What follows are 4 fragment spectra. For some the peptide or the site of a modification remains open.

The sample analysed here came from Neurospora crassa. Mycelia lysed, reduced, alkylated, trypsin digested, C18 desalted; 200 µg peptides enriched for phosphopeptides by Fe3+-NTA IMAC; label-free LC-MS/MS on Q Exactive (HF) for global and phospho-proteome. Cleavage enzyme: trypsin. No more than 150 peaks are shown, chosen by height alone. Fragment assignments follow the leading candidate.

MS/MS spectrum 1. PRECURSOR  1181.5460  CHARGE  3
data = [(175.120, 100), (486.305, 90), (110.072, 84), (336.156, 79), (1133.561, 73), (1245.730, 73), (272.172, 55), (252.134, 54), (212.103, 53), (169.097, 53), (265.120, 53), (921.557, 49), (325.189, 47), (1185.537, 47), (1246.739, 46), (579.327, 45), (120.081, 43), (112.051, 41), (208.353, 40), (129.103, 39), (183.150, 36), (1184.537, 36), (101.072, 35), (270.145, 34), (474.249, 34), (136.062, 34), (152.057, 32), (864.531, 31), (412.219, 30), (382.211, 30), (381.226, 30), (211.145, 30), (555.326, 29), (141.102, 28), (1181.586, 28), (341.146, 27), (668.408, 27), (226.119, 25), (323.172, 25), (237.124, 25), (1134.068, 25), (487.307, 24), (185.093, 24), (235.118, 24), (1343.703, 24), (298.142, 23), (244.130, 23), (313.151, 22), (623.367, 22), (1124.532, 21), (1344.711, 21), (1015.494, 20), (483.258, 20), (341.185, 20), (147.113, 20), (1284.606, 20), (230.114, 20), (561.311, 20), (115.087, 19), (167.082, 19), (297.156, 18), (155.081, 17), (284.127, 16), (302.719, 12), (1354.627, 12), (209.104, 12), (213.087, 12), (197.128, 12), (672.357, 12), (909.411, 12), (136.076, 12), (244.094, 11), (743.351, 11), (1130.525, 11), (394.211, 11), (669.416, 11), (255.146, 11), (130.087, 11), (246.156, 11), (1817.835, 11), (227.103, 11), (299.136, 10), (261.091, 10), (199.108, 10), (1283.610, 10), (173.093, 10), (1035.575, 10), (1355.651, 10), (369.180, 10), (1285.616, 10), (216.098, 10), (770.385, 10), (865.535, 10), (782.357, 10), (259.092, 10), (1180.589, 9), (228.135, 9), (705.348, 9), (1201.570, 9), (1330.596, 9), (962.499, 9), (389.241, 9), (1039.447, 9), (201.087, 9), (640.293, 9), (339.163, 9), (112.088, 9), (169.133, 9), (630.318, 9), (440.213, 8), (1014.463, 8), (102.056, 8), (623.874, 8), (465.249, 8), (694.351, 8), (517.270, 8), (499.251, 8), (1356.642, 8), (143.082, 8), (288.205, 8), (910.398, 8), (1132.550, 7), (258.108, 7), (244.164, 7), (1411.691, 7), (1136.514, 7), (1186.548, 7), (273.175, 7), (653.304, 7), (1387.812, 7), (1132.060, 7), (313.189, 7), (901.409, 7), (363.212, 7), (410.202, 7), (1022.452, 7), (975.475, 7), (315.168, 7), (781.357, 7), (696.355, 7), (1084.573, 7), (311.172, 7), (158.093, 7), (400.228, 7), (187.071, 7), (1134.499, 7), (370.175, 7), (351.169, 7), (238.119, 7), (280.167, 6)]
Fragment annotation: immonium Q (101.072), immonium R-NH3 (112.088), immonium F (120.081), y(1)-NH3 (158.093), y(1) (175.120), b(2)-H2O (185.093), internal SGA (216.098), internal ATA-H2O (226.119), internal ATA (244.130), internal PAT-H2O (252.134), internal PAT (270.145), y(2) (288.205), internal AAAP (311.172), b(3)-H2O (313.151), internal ATAA (315.168), internal PLN (325.189), internal PATAA (412.219), internal PATAAA (483.258), y(4) (486.305), y(4) iso1 (487.307), y(5)-H3PO4 (555.326), y(12)-H3PO4 2+ (623.367), y(12)-H3PO4 2+ iso1 (623.874), y(5) (653.304), y(6)-H3PO4 (668.408), y(6)-H3PO4 iso1 (669.416), y(12) 2+ (672.357), y(15)-NH3 2+ (770.385), y(8)-H3PO4 (864.531), y(8)-H3PO4 iso1 (865.535), y(9)-H3PO4 (921.557), y(8) (962.499), y(10)-H3PO4 (1035.575), y(10) (1133.561), y(12)-H3PO4 (1245.730), y(12)-H3PO4 iso1 (1246.739), y(12) (1343.703), y(12) iso1 (1344.711), y(14)-H3PO4 (1387.812)
Sequence: TTQTSDDSQFDSTSGASPATAAAPLNGPVLS[+79.9663]PTIR with an M+1 precursor - low, 50%; alternatively TTQTSDDSQ[+0.9840]FDSTSGASPATAAAPLNGPVLS[+79.9663]PTIR - very low, 10%
Either deamidation, or the instrument picked a heavier isotope.

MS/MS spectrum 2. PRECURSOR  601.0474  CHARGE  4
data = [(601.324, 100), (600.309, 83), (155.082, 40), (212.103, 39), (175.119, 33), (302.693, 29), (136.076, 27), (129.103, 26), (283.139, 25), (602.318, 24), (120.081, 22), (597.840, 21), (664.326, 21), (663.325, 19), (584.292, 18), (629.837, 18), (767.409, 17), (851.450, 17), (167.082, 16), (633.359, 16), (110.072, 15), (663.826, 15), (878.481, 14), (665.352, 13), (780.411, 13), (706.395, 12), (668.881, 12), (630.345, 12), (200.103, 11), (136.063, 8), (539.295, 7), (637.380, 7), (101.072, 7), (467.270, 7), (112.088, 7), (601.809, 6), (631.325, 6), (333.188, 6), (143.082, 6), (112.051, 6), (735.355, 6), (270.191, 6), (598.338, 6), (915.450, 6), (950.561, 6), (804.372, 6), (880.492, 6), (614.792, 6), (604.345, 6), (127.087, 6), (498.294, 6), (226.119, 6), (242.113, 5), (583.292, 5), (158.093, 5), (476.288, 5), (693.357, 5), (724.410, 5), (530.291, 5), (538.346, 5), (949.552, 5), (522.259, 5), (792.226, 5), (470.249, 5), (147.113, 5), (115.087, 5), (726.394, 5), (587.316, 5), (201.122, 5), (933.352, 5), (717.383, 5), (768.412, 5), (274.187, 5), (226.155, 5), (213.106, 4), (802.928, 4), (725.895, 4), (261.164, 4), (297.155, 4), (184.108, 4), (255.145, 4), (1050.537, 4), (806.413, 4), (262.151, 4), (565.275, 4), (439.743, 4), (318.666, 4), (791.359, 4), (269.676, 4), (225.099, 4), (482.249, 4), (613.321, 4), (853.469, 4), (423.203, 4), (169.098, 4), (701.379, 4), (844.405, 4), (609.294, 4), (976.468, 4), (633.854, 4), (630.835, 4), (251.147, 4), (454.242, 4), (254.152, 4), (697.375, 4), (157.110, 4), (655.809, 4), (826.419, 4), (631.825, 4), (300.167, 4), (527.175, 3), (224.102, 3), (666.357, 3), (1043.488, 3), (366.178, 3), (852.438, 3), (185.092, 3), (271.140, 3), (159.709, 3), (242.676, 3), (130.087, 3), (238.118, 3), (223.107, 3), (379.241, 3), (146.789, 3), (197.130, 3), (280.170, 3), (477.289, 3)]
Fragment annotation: immonium Q (101.072), immonium H (110.072), immonium R-NH3 (112.088), b(2)-NH3 2+ (127.087), y(1)-H2O (157.110), y(1)-NH3 (158.093), y(1) (175.119), internal SPG-H2O (224.102), internal SPG (242.113), internal PGV (254.152), y(2) (262.151), b(2) (270.191), internal AQA (271.140), internal PNA (283.139), y(3) (333.188), b(9)-H3PO4 2+ (439.743), b(4)-H3PO4 (467.270), y(4) (470.249), y(9) 2+ (522.259), y(5) (584.292), y(11) 2+ (614.792), y(12)-CH4SO 2+ (631.325), y(12)-CH4SO 2+ iso1 (631.825), b(6)-H3PO4 (637.380), y(12) 2+ (663.325), y(12) 2+ iso1 (663.826), b(5) (664.326), y(6) (697.375), b(7)-H3PO4 (724.410), b(6) (735.355), y(7)-CH4SO (780.411), b(7)-H2O (804.372), y(7) (844.405), y(8)-CH4SO (851.450), b(9)-H3PO4 (878.481), y(8) (915.450), b(9) (976.468)
Sequence: RLS[+79.9663]QVASPGVPNAQAM[+15.9949]LNHASR with an M+1 precursor - very high, 99%
Mods: phosphorylation on S3 and oxidation on M16 | Bond coverage: 15 of 21

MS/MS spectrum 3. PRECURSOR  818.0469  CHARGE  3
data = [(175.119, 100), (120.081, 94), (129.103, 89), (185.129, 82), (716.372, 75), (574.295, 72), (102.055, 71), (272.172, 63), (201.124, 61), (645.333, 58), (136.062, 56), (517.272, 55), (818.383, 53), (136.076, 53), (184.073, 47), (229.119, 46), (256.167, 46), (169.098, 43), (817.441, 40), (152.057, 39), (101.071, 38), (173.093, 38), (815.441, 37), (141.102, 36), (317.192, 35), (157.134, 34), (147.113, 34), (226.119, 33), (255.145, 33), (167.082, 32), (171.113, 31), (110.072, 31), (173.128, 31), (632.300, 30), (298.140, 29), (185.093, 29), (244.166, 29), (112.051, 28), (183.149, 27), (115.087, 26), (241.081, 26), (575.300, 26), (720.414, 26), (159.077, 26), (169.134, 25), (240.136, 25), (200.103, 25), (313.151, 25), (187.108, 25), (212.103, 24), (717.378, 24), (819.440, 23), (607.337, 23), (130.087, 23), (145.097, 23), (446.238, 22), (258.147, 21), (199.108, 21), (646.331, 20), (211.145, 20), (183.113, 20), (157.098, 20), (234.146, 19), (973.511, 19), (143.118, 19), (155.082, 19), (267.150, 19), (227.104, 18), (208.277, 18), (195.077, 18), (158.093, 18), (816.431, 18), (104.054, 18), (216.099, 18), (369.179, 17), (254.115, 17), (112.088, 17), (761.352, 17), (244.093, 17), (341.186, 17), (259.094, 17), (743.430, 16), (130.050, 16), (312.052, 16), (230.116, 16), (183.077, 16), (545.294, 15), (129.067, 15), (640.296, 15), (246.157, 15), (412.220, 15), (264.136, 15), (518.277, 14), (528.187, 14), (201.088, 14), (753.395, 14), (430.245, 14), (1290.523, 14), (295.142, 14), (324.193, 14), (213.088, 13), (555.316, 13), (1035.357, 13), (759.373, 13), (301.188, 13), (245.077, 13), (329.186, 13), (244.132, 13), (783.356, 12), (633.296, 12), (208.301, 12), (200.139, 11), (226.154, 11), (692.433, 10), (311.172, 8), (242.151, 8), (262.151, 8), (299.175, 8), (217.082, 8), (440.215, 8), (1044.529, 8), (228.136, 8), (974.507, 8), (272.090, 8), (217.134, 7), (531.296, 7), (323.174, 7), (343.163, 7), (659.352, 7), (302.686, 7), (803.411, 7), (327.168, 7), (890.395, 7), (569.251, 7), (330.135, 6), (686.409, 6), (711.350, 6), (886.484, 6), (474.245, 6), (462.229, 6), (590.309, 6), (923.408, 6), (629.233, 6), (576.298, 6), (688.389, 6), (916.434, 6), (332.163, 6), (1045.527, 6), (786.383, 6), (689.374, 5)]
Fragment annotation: immonium R-NH3 (112.088), a(2) (157.134), y(1)-NH3 (158.093), y(1) (175.119), b(2) (185.129), internal AAG (200.103), internal ASA-H2O (212.103), internal AGS (216.099), internal SVG-H2O (226.119), internal ASA (230.116), internal SVA-H2O (240.136), internal AVA (242.151), internal SVG (244.132), y(2)-NH3 (255.145), b(3) (256.167), internal SVA (258.147), y(2) (272.172), internal VAAG (299.175), y(7) 2+ (323.174), internal SGTP (343.163), y(4) (430.245), y(5) (517.272), y(5) iso1 (518.277), y(6) (574.295), y(6) iso1 (575.300), y(6) iso2 (576.298), y(7) (645.333), y(7) iso1 (646.331), y(8) (716.372), y(8) iso1 (717.378), b(8)-H3PO4 (783.356), y(9) (815.441), y(10) (886.484), y(11) (973.511), y(11) iso1 (974.507), b(13)-H2O (1290.523)
Sequence: ALAPPS[+79.9663]PS[+79.9663]PSVGSVASAVAAGSGTPR with an M+1 precursor - low, 40%; alternatively ALAPPS[+79.9663]PSPS[+79.9663]VGSVASAVAAGSGTPR with an M+1 precursor - very low, 15%; alternatively ALAPPSPS[+79.9663]PS[+79.9663]VGSVASAVAAGSGTPR with an M+1 precursor - very low, 15%; alternatively ALAPPS[+79.9663]PSPSVGS[+79.9663]VASAVAAGSGTPR with an M+1 precursor - very low, 5%
Too few site-determining ions to place the modification firmly.

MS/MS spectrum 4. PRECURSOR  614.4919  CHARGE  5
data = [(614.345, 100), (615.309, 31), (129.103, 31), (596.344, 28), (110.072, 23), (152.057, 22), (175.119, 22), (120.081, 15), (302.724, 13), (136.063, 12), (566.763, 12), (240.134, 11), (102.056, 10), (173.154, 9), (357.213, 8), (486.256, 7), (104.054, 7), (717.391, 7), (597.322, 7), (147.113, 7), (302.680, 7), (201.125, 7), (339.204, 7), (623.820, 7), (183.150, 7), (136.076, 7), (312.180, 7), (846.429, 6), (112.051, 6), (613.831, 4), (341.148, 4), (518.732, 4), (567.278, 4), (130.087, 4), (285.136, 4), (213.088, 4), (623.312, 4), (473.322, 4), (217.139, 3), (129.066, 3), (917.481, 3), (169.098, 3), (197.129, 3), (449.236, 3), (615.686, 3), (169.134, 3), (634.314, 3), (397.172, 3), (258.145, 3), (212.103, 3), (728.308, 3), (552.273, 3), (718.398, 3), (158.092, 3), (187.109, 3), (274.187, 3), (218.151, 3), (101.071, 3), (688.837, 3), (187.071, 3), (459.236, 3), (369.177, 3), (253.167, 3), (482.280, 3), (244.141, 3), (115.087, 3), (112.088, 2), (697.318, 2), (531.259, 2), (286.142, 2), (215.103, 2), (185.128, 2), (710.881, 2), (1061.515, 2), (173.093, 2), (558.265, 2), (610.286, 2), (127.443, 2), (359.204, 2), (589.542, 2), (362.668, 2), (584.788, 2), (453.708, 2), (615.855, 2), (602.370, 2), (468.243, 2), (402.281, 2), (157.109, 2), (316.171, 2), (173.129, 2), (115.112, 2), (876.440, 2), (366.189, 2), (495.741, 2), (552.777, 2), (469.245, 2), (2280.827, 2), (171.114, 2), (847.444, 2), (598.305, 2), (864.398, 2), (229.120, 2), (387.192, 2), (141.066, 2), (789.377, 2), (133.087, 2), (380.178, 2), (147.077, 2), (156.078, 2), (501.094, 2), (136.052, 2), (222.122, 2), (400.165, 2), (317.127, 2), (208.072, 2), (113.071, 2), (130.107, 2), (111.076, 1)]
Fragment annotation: immonium Q (101.071), immonium M (104.054), immonium H (110.072), immonium H iso1 (111.076), immonium R-NH3 (112.088), y(1)-H2O (157.109), y(1)-NH3 (158.092), y(1) (175.119), b(2) (244.141), y(2) (312.180), internal AMI (316.171), internal NAM (317.127), internal PDQ (341.148), y(3) (449.236), y(8) 2+ (495.741), b(9)-NH3 2+ (518.732), y(9) 2+ (531.259), y(10)-NH3 2+ (558.265), y(10) 2+ (566.763), y(11) 2+ (623.312), y(5) (634.314), y(12) 2+ (688.837), b(12) 2+ (697.318), y(9) (1061.515)
Sequence: RSS[+79.9663]KIADNTPDQLNAMIAANNQNAHHR with an M+1 precursor - low, 45%; alternatively RSSKIADNT[+79.9663]PDQLNAMIAANNQNAHHR with an M+1 precursor - very low, 35%; alternatively RS[+79.9663]SKIADNTPDQLNAMIAANNQNAHHR with an M+1 precursor - very low, 5%
Too few site-determining ions to place the modification firmly.